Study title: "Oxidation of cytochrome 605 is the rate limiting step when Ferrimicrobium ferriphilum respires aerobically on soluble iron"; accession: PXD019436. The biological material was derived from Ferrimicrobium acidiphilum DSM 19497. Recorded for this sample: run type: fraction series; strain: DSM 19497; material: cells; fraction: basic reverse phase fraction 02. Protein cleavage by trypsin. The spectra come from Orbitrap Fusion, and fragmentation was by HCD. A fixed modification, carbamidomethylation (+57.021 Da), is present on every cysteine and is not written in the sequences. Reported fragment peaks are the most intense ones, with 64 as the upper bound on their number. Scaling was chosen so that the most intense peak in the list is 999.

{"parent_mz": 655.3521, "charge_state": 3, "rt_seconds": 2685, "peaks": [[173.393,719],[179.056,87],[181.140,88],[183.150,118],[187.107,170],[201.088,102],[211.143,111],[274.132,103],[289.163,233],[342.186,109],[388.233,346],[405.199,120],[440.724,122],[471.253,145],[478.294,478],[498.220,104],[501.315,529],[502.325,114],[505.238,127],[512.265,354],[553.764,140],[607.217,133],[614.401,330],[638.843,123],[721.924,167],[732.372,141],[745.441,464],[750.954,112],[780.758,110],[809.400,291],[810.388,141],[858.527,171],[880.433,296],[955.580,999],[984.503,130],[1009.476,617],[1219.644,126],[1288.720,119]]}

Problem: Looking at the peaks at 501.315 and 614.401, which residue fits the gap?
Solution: The spacing of 113.086 matches leucine or isoleucine (L/I), whose residue mass is 113.084.

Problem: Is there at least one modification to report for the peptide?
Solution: No, there is none to report.

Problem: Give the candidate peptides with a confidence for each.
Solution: FAHGVPAEAEPLMLIVGGR
Assignment confidence: secure, 99%
Also possible: none in contention

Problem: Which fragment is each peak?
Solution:
| m/z | ion |
|---|---|
| 183.150 | int(PL-CO) |
| 201.088 | int(AE) |
| 211.143 | int(PL) |
| 289.163 | y3 |
| 342.186 | int(PLM) |
| 388.233 | y4 |
| 405.199 | b8++ |
| 440.724 | b9++ |
| 478.294 | y9++ |
| 498.220 | int(PAEAE) |
| 501.315 | y5 |
| 505.238 | b10++ |
| 512.265 | b5 |
| 553.764 | b11++ |
| 614.401 | y6 |
| 732.372 | b14++ |
| 745.441 | y7 |
| 809.400 | b8 |
| 858.527 | y8 |
| 880.433 | b9 |
| 955.580 | y9 |
| 1009.476 | b10 |

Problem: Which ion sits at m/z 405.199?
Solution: At m/z 405.199 the ion is b8++, which denotes the first 8 residues (FAHGVPAE), charge 2+.

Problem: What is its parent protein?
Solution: D-alanine--D-alanine ligase (ddl, A0A0D8FRK4), residues 60 to 78.

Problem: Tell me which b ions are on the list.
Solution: b5, b8, b9, b10, b11 and b14.

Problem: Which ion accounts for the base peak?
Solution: The peak at m/z 955.580 is y9: the last 9 residues (PLMLIVGGR), charge 1+.